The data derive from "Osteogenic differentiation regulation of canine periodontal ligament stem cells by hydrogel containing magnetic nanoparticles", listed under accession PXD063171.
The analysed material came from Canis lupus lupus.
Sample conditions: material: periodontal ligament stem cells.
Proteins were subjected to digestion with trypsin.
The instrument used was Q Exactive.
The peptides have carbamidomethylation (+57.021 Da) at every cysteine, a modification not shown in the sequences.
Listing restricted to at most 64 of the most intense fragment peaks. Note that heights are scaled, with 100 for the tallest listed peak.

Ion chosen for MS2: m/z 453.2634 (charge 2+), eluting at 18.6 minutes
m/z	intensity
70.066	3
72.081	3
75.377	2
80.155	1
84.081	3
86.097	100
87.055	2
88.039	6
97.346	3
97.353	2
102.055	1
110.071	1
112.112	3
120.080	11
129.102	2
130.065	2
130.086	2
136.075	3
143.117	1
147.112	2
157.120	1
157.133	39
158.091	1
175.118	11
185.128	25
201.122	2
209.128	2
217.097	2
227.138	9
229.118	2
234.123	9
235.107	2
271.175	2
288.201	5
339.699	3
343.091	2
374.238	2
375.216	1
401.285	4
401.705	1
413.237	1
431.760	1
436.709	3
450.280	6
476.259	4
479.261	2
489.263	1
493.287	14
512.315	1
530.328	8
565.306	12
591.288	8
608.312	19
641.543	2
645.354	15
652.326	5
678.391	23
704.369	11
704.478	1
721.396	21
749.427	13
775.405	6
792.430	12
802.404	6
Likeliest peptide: LALDFK(+43.01)R
Confidence: high, 90%
Alternatives: n/a
Molecular formula: C41H68N12O11 | Mass error: -0.9 ppm | Intensity explained: 62% | Measured neutral mass: 904.512 Da | Residues the ladder does not order: F5-K6
Annotation:
86.097  imm(L/I)
88.039  imm(D)
120.080  imm(F)
157.133  a2+
158.091  y1-NH3+
175.118  y1+
185.128  b2+
201.122  int. LD-CO
229.118  int. LD
413.237  b4+
476.259  y3-NH3+
493.287  y3+
591.288  y4-NH3+
608.312  y4+
704.369  y5-NH3+
721.396  y5+
775.405  y6-NH3+
792.430  y6+